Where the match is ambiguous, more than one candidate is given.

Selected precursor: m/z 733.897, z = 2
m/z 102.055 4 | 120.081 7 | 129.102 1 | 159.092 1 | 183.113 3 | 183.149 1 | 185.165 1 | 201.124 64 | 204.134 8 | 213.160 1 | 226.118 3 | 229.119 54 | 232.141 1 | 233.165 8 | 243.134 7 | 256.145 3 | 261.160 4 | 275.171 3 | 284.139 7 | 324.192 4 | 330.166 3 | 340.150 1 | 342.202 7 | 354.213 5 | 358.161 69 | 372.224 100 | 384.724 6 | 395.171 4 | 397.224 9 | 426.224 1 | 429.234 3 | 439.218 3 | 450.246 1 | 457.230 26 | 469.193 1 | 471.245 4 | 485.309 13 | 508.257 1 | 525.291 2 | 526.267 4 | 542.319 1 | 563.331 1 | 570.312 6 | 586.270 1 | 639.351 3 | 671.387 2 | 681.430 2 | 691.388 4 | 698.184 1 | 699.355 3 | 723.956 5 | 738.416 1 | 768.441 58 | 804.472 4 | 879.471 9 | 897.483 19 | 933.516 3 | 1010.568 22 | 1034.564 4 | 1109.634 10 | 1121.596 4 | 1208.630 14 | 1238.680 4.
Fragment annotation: y2 at 204.13; y3 at 275.17; y4 at 372.22; y5 at 485.31; y6 at 671.39; y7 at 768.44; y7++ at 384.72; y8 at 897.48; y9 at 1010.57; y10 at 1109.63; y11 at 1238.68; b2 at 229.12; b3 at 358.16; b4 at 457.23; b5 at 570.31; b6 at 699.36; y1-H2O at 129.10; y4-H2O at 354.21; y8-H2O at 879.47; b3-H2O at 340.15; b4-H2O at 439.22; a2 at 201.12; a3 at 330.17; a4 at 429.23; a5 at 542.32; internal-VL-CO at 185.17; internal-VL at 213.16; internal-PAG at 226.12; internal-LE at 243.13; internal-PW-CO at 256.15; internal-PW at 284.14; internal-LEV-H2O at 324.19; internal-LEV at 342.20; internal-PWL at 397.22; internal-EVLE at 471.25; internal-LEPW at 526.27; immonium E at 102.06; immonium W at 159.09
Candidate sequences: {"DLEVLEPWLPAGK": "secure"}
Mods: none
Monoisotopic mass: 1465.7817 Da
Matched intensity: 87%
Bond coverage: 10 of 12
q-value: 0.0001
Protein's organism: Synechocystis sp.
Neutral mass: 1465.779 Da
Residues whose order the peaks leave open: D1-L2, G12-K13
Likely co-fragmented peptide: FLSSTELQIAFGR (2+), giving y2 at 232.14; b2 at 261.16; y4 at 450.25; y5 at 563.33; y6 at 691.39; y7 at 804.47; y8 at 933.52; y9 at 1034.56; y10 at 1121.60; y11 at 1208.63

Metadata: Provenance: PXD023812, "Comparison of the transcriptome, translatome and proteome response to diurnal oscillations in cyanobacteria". Sample organism: Synechocystis sp. PCC 6803 substr. GT-I. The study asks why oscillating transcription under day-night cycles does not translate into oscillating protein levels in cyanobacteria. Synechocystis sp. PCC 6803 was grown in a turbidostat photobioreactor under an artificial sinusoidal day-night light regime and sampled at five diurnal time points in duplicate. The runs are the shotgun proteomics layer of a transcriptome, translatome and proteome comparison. Sample details: strain: PCC 6803 substrain GT-I; material: cells; medium: BG-11; setting: turbidostat photobioreactor, artificial day-night light regime, 7% CO2. Protein digestion was performed with trypsin. Mass spectrometer Q Exactive HF, fragmentation HCD.